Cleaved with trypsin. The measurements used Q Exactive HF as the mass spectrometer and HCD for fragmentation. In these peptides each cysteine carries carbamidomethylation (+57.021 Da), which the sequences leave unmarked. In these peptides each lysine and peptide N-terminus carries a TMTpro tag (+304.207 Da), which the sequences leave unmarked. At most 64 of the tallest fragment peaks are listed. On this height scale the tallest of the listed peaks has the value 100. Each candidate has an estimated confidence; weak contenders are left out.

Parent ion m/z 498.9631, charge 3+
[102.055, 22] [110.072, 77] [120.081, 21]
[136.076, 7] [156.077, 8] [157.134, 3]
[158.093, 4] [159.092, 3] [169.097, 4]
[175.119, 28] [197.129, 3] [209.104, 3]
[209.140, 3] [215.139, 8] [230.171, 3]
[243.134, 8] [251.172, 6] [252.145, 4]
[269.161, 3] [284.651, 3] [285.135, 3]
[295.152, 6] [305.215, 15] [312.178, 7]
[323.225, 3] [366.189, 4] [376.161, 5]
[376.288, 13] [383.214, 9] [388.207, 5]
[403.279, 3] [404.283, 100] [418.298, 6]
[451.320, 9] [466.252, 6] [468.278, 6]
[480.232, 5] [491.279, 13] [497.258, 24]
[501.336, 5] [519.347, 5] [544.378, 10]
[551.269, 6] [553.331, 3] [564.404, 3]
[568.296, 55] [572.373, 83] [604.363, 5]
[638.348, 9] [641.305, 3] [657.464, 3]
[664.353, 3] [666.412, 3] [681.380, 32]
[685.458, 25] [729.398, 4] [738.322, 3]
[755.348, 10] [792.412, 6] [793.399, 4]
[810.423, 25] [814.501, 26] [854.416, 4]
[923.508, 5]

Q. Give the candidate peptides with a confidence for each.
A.
1. VPALEIANAHR (prob. 99%)

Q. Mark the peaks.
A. b1 = 404.283 | b3 = 572.373 | H immonium = 110.072 | y5 = 568.296 | y6 = 681.380 | y1 = 175.119 | b5 = 814.501 | b4 = 685.458 | y7 = 810.423 | y4 = 497.258 | E immonium = 102.055 | tag ion = 305.215 | a1 = 376.288 | a3 = 544.378 | y3 = 383.214 | int(LE) = 243.134 | int(LE-CO) = 215.139 | y2 = 312.178 | y2-NH3 = 295.152 | y7-H2O = 792.412 | y5-NH3 = 551.269 | b2 = 501.336 | y8 = 923.508 | y4-NH3 = 480.232 | y3-NH3 = 366.189 | y7-NH3 = 793.399 | y1-NH3 = 158.093 | int(PA) = 169.097 | y6-NH3 = 664.353 | y5++ = 284.651 | int(AH) = 209.104 | a4 = 657.464

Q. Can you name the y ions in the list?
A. y1, y2, y3, y4, y5, y6, y7 and y8.

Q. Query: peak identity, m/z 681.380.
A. The peak at m/z 681.380 is the ion y6, which here means the last 6 residues (IANAHR), charge 1+.